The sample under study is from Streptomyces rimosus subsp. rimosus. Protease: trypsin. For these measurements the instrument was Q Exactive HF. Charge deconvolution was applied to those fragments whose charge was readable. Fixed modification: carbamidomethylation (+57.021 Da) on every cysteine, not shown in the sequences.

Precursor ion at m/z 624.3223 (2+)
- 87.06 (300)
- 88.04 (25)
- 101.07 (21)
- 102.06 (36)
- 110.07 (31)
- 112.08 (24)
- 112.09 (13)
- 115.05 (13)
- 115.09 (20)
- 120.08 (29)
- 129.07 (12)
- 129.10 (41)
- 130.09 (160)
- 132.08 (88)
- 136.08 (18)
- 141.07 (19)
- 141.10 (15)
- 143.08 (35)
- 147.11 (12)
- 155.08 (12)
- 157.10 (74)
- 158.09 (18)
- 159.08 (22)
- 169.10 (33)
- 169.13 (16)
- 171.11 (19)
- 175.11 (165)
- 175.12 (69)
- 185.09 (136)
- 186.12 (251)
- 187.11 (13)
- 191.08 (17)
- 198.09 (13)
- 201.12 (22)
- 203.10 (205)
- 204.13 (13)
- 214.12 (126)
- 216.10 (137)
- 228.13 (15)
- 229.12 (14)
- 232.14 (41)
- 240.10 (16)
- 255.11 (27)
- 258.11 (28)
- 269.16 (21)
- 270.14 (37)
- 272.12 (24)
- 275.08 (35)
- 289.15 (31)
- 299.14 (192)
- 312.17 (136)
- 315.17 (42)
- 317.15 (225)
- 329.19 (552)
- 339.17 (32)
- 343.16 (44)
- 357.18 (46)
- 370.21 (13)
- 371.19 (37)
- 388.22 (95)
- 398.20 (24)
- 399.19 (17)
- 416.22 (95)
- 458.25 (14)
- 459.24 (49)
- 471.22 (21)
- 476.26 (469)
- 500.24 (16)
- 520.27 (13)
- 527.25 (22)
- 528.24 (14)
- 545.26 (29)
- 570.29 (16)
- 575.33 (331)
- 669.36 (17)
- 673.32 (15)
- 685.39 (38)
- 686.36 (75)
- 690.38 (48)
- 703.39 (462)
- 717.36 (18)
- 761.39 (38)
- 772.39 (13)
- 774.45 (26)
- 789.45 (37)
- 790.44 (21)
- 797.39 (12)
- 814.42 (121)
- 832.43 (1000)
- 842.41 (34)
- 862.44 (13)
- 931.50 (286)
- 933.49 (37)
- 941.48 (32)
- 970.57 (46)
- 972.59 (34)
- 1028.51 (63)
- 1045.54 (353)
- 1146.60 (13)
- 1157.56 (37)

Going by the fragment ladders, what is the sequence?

The neutral mass of the precursor (m/z 624.3223, 2+) is 1246.630 Da.

y fragments, read from the C-terminus, starting with one water and one proton (19.018):
y1 175.12: +156.10 = R
y2 232.14: +57.02 = G
y3 329.19: +97.05 = P
y4 476.26: +147.07 = F
y5 575.33: +99.07 = V
y6 703.39: +128.06 = Q
y7 832.43: +129.04 = E
y8 931.50: +99.07 = V
y9 1045.54: +114.04 = N
y10 1146.60: +101.06 = T
Going from the last y ion to the whole peptide (MH+): 101.04 = T

From a start of one proton (1.007), the b ions read from the N-terminal end:
b2 203.10: +202.09 = a gap consistent with A + M, or T + T
b3 317.15: +114.05 = N
b4 416.22: +99.07 = V
b5 545.26: +129.04 = E
b6 673.32: +128.06 = Q
b7 772.39: +99.07 = V

Match = TTNVEQVFPGR, mass (calc.) = 1246.631 Da.

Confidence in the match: 99%
Assignments: 87.06 (N immonium) | 101.07 (Q immonium) | 102.06 (E immonium) | 112.09 (R-NH3 immonium) | 120.08 (F immonium) | 155.08 (internal PG) | 158.09 (y1-NH3) | 175.11 (a2) | 175.12 (y1) | 185.09 (b2-H2O) | 186.12 (internal NV-CO) | 198.09 (internal TN-H2O) | 201.12 (internal VE-CO) | 203.10 (b2) | 214.12 (internal NV) | 216.10 (internal TN) | 228.13 (internal QV) | 229.12 (internal VE) | 232.14 (y2) | 240.10 (internal EQ-H2O) | 258.11 (internal EQ) | 289.15 (a3) | 299.14 (b3-H2O) | 312.17 (y3-NH3) | 315.17 (internal TNV) | 317.15 (b3) | 329.19 (y3) | 339.17 (internal VEQ-H2O) | 343.16 (internal NVE) | 357.18 (internal VEQ) | 388.22 (a4) | 398.20 (b4-H2O) | 399.19 (b4-NH3) | 416.22 (b4) | 458.25 (y4-H2O) | 459.24 (y4-NH3) | 471.22 (internal NVEQ) | 476.26 (y4) | 527.25 (b5-H2O) | 545.26 (b5) | 575.33 (y5) | 673.32 (b6) | 686.36 (y6-NH3) | 703.39 (y6) | 772.39 (b7) | 814.42 (y7-H2O) | 832.43 (y7) | 931.50 (y8) | 1028.51 (y9-NH3) | 1045.54 (y9) | 1146.60 (y10)